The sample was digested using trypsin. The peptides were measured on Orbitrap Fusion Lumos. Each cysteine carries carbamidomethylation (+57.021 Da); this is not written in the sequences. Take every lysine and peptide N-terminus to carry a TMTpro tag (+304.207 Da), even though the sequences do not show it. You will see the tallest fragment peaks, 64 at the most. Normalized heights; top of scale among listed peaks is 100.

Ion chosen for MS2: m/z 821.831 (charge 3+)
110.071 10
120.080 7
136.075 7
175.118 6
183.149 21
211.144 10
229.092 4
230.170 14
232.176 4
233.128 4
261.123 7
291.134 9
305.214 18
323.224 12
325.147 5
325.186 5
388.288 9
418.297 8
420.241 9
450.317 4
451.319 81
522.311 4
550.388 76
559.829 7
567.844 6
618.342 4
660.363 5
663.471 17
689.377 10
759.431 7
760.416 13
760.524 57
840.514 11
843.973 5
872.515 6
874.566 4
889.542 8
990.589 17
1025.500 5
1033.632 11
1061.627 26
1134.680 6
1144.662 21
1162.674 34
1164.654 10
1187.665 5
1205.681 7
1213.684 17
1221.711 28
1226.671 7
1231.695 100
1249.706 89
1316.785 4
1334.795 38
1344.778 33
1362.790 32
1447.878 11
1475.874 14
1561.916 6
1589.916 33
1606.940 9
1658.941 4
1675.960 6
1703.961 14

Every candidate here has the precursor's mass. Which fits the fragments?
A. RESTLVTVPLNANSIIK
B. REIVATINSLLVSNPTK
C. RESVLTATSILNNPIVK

RESVLTATSILNNPIVK, labeled C. Number of matched b and y ions: 2 for A, 1 for B and 14 for C.

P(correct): 99%
Explained peaks: 183.149 [int. PI-CO] | 211.144 [int. PI] | 229.092 [int. NN] | 305.214 [tag ion] | 325.186 [int. NPI] | 451.319 [y1] | 522.311 [b7-H2O++] | 550.388 [y2] | 660.363 [b3-NH3] | 663.471 [y3] | 759.431 [b4-NH3] | 760.524 [y4] | 843.973 [b13-NH3++] | 872.515 [b5-NH3] | 874.566 [y5] | 889.542 [b5] | 990.589 [b6] | 1033.632 [a7] | 1061.627 [b7] | 1134.680 [a8] | 1144.662 [b8-H2O] | 1162.674 [b8] | 1221.711 [a9] | 1231.695 [b9-H2O] | 1249.706 [b9] | 1334.795 [a10] | 1344.778 [b10-H2O] | 1362.790 [b10] | 1447.878 [a11] | 1475.874 [b11] | 1561.916 [a12] | 1589.916 [b12] | 1675.960 [a13] | 1703.961 [b13]